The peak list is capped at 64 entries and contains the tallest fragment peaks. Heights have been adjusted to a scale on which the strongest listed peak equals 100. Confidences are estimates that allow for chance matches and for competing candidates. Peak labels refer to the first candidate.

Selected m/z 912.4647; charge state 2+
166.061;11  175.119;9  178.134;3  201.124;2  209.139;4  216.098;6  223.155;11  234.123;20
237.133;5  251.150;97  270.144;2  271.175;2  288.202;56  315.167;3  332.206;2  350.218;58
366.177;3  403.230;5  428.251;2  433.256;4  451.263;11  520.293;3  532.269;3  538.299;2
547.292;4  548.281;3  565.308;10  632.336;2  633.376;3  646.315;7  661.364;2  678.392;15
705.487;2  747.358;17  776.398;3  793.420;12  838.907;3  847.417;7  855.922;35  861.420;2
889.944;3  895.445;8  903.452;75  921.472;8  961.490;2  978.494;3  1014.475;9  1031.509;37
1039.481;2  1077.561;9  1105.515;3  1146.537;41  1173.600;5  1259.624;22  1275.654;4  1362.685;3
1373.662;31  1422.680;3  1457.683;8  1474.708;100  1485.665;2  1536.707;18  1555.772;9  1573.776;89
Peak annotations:
1474.708 → y13
251.150 → b2
1573.776 → y14
903.452 → y8
350.218 → b3
288.202 → y2
1146.537 → y10
1031.509 → y9
855.922 → y15²⁺
1373.662 → y12
1259.624 → y11
747.358 → y6
678.392 → b6
793.420 → b7
223.155 → a2
451.263 → b4
565.308 → b5
1077.561 → b10
175.119 → y1
1014.475 → y9-NH3
1555.772 → y14-H2O
1457.683 → y13-NH3
921.472 → b8
646.315 → y5
847.417 → y15-NH3²⁺
216.098 → int TN
237.133 → int HV
403.230 → y3
547.292 → b5-H2O
209.139 → int HV-CO
433.256 → b4-H2O
532.269 → y4
776.398 → b7-NH3
315.167 → int VTN
978.494 → b9
548.281 → b5-NH3
271.175 → y2-NH3
661.364 → b6-NH3
332.206 → b3-H2O
201.124 → int VT
428.251 → int VTNL
Proposed peptide: LHVTNLDQGVTNEDIR (confidence 99%)
Modified residues: none
Elemental formula: C76H126N24O28
Calculated mass: 1822.9173 Da
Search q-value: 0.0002
Stretches of unproven order: none

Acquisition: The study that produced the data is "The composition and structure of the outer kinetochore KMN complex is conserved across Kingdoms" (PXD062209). In terms of species, the sample is from Arabidopsis thaliana. Conditions of this sample: material: cell suspension culture; extract: GSrhino affinity purification, on-bead digest. The proteins were cleaved with trypsin. The mass spectrometer used for acquisition was Q Exactive.